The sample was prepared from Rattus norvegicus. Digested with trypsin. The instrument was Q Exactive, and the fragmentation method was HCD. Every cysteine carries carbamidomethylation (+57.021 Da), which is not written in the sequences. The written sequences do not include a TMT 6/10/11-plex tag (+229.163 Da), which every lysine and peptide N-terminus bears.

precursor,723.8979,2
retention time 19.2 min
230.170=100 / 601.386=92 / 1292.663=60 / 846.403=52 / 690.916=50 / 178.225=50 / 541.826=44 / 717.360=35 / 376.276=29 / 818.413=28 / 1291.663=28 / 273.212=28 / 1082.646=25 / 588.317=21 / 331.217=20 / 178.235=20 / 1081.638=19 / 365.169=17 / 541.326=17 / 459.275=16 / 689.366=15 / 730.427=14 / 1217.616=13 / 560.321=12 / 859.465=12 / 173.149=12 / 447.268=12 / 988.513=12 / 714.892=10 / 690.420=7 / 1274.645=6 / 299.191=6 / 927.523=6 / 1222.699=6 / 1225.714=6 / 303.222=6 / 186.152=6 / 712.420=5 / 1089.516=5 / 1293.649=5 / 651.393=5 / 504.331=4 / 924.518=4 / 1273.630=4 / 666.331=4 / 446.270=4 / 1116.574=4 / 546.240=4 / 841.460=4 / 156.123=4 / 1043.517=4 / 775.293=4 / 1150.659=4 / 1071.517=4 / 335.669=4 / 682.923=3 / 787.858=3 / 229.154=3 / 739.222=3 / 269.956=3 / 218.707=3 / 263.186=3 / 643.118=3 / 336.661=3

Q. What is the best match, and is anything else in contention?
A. TQEEEPQK
Confidence: very high
Runners-up: none close

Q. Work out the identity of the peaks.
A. 230.170 [whole tag], 303.222 [a(1)], 331.217 [b(1)], 376.276 [y(1)], 459.275 [b(2)], 504.331 [y(2)], 560.321 [a(3)], 588.317 [b(3)], 601.386 [y(3)], 689.366 [a(4)], 712.420 [y(4)-H2O], 714.892 [p-H2O^2], 717.360 [b(4)], 730.427 [y(4)], 841.460 [y(5)-H2O], 846.403 [b(5)], 859.465 [y(5)], 988.513 [y(6)], 1043.517 [a(7)], 1071.517 [b(7)], 1116.574 [y(7)]